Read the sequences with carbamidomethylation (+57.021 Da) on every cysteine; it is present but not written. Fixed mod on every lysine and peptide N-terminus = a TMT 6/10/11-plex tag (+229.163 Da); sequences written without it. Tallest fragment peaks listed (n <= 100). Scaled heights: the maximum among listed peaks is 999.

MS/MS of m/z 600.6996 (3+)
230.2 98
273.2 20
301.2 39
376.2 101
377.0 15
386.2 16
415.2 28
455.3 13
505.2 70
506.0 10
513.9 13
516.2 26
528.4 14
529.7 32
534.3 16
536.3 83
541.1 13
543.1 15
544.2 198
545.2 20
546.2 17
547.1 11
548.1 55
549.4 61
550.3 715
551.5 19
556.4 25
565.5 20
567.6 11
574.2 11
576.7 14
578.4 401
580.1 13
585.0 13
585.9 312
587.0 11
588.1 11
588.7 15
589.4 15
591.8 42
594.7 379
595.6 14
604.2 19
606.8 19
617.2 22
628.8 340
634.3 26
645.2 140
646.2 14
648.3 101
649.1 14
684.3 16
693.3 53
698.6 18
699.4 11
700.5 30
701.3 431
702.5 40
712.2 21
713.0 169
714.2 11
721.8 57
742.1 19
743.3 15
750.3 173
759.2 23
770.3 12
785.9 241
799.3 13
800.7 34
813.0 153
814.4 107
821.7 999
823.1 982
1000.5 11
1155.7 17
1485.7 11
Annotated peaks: 376.2 y1; 505.2 y2; 701.3 y4; 529.7 y5^2; 1155.7 y6; 578.4 y6^2; 628.8 y7^2; 693.3 y8^2; 750.3 y9^2; 301.2 b1; 415.2 b2; 544.2 b3; 645.2 b4; 550.3 b6^2; 648.3 b8^2; 713.0 b9^2; 273.2 a1; 516.2 a3; 617.2 a4; 594.7 precursor-H2O^3; 377.0 y1 isotope; 545.2 b3 isotope; 646.2 b4 isotope; 702.5 y4 isotope
Interpretation: ANETPKPVEK [almost certain, 99%]
Mods: only the fixed ones; Intensity explained: 48%; Bonds covered: 8 of 9; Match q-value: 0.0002; Protein match: Protein PRRC2B (Prrc2b, Q7TPM1); Precursor neutral mass: 1799.077 Da; Order not shown by the fragments: P7-V8

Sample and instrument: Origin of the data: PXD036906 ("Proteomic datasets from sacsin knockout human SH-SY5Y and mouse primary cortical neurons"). The sample analysed here came from Mus musculus. Proteins were cut into peptides with trypsin. The technique used to fragment the peptides was CID. Expect fragment mass errors of up to 0.5 m/z.